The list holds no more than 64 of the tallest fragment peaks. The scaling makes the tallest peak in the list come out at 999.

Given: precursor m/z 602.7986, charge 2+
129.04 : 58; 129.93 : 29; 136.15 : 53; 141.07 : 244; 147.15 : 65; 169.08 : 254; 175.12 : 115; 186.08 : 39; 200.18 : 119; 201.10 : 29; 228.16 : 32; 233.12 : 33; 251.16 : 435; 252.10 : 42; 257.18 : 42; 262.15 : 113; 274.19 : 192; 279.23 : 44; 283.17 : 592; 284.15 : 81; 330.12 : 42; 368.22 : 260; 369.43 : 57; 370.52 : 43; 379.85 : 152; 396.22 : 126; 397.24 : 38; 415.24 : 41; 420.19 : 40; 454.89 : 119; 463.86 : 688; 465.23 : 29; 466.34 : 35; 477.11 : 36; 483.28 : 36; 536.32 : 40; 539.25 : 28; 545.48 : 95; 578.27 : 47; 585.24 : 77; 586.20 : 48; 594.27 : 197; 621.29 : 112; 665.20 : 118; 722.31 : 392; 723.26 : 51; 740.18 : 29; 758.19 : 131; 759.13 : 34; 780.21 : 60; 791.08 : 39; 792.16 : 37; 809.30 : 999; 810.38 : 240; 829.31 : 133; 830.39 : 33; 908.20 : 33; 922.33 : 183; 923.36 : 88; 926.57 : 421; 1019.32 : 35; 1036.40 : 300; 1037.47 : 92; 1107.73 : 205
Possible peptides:
1) PANISGSTSSQR (0.99)
PTMs: none; Chemical formula: C47H81N17O20; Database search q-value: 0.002; Protein match: C-myc promoter-binding protein (DENND4A, Q7Z401); Species: Homo sapiens; Measured neutral mass: 1203.583 Da; Residues whose order the peaks leave open: S9-Q11
Identified fragments: y8 at 809.30, b3 at 283.17, y7 at 722.31, y10 at 1036.40, a4 at 368.22, b2 at 169.08, a2 at 141.07, y8 isotope at 810.38, y11 at 1107.73, y9 at 922.33, b4 at 396.22, y6 at 665.20, y1 at 175.12, y11-H2O++ at 545.48, y10 isotope at 1037.47, y9 isotope at 923.36, y7 isotope at 723.26, y5 at 578.27, b4 isotope at 397.24, y4 at 477.11, b5 at 483.28, b5-NH3 at 466.34, b5-H2O at 465.23

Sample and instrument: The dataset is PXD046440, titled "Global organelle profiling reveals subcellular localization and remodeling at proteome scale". Species listed for the study: Homo sapiens and Human coronavirus OC43. Digestion of the proteins employed trypsin. Fragmentation by HCD; spectra measured on Orbitrap Fusion Lumos. MS2 resolution: low (0.5 m/z tolerance).